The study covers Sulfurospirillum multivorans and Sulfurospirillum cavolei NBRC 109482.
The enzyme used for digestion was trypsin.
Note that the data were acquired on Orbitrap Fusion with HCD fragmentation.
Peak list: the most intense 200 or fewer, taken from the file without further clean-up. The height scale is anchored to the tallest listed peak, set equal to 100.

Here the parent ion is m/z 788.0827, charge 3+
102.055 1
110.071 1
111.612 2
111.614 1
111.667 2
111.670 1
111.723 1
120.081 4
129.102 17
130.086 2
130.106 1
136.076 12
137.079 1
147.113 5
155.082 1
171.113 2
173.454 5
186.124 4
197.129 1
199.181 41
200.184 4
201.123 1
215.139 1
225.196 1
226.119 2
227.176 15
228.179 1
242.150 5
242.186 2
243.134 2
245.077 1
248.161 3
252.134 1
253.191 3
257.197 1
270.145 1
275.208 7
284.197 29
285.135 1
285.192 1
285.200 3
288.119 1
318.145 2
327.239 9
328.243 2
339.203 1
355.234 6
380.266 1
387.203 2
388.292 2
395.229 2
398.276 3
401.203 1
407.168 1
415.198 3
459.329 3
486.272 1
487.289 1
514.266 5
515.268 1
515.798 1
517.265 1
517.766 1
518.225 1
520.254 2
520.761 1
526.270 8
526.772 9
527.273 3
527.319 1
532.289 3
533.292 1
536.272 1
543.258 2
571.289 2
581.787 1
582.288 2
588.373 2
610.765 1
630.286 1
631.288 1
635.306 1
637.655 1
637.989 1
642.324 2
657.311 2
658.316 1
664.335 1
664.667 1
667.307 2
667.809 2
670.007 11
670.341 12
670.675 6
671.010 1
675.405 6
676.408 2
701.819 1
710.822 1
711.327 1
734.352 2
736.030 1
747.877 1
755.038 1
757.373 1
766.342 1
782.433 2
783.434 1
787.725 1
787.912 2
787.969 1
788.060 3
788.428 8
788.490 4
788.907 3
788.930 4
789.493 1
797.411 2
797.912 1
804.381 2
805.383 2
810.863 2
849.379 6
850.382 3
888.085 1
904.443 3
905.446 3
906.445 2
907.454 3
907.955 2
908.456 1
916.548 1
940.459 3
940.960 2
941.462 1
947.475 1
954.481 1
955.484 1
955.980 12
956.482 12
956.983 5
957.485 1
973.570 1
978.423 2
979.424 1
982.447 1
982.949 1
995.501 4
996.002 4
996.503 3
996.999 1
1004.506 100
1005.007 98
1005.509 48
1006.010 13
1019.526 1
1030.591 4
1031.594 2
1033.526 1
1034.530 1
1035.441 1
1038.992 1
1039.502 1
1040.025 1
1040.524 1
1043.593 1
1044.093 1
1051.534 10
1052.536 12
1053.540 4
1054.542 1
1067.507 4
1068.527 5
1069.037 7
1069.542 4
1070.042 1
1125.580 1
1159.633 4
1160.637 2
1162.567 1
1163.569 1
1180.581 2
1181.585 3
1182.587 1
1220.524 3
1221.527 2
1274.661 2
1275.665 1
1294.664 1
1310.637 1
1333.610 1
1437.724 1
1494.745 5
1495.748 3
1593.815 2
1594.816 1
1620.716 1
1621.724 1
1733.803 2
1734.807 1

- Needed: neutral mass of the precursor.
  That works out to 2361.226 Da: (m/z − 1.00728) × 3.

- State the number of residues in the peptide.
  23 residues long.

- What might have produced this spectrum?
  LIGAPPGYVGYDEGGQLSEAIKK (99%)

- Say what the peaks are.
  147.11: y1+
275.21: y2+
388.29: y3+
459.33: y4+
588.37: y5+
675.41: y6+
916.55: y8+
973.57: y9+
487.29: y9++
1030.59: y10+
515.80: y10++
1159.63: y11+
1274.66: y12+
1437.72: y13+
1494.75: y14+
747.88: y14++
1593.82: y15+
797.41: y15++
907.45: y17++
955.98: y18++
1004.51: y19++
1040.03: y20++
1068.53: y21++
227.18: b2+
284.20: b3+
355.23: b4+
129.10: y1-H2O+
130.09: y1-NH3+
257.20: y2-H2O+
947.48: y18-NH3++
995.50: y19-H2O++
199.18: a2+
327.24: a4+
155.08: int PG
171.11: int IG
201.12: int LS
226.12: int GAP
242.15: int QL
242.19: int IK
245.08: int DE
252.13: int PPG
288.12: int SEA
318.15: int PGY
339.20: int IGAP
401.20: int LSEA
415.20: int PPGY
514.27: int PPGYV
571.29: int PPGYVG
102.06: E immonium
136.08: Y immonium
130.11: y1-H2O+ 13C
137.08: Y immonium 13C
200.18: a2+ 13C
228.18: b2+ 13C
285.20: b3+ 13C
328.24: a4+ 13C
515.27: int PPGYV 13C
676.41: y6+ 13C
797.91: y15++ 13C
907.96: y17++ 13C
908.46: y17++ 13C2
956.48: y18++ 13C
956.98: y18++ 13C2
957.49: y18++ 13C3
996.00: y19-H2O++ 13C
996.50: y19-H2O++ 13C2
997.00: y19-H2O++ 13C3
1005.01: y19++ 13C
1005.51: y19++ 13C2
1006.01: y19++ 13C3
1031.59: y10+ 13C
1040.52: y20++ 13C
1069.04: y21++ 13C
1069.54: y21++ 13C2
1070.04: y21++ 13C3
1160.64: y11+ 13C
1275.67: y12+ 13C
1495.75: y14+ 13C
1594.82: y15+ 13C